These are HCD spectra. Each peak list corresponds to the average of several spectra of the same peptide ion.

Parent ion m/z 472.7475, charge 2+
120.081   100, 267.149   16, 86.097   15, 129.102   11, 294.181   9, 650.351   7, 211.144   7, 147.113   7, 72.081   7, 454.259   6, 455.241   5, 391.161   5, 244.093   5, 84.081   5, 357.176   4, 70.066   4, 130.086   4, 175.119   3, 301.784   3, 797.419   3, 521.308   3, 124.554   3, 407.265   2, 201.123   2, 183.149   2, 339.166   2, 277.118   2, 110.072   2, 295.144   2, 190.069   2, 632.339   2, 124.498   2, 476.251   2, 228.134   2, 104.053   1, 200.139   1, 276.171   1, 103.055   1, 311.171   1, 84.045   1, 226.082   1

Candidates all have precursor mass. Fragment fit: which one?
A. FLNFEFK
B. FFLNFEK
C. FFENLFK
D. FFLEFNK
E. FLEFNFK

The answer is FFENLFK, option C.

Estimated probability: 99%
Assigned peaks: 120.081 [imm(F)] | 267.149 [a2] | 86.097 [imm(L/I)] | 129.102 [y1-H2O] | 294.181 [y2] | 650.351 [y5] | 147.113 [y1] | 391.161 [int FEN] | 244.093 [int EN] | 84.081 [imm(K-NH3)] | 357.176 [int ENL] | 130.086 [y1-NH3] | 797.419 [y6] | 521.308 [y4] | 407.265 [y3] | 339.166 [int ENL-H2O] | 277.118 [int FE] | 295.144 [b2] | 632.339 [y5-H2O] | 228.134 [int NL] | 200.139 [int NL-CO] | 276.171 [y2-H2O] | 84.045 [imm(E-H2O)] | 226.082 [int EN-H2O]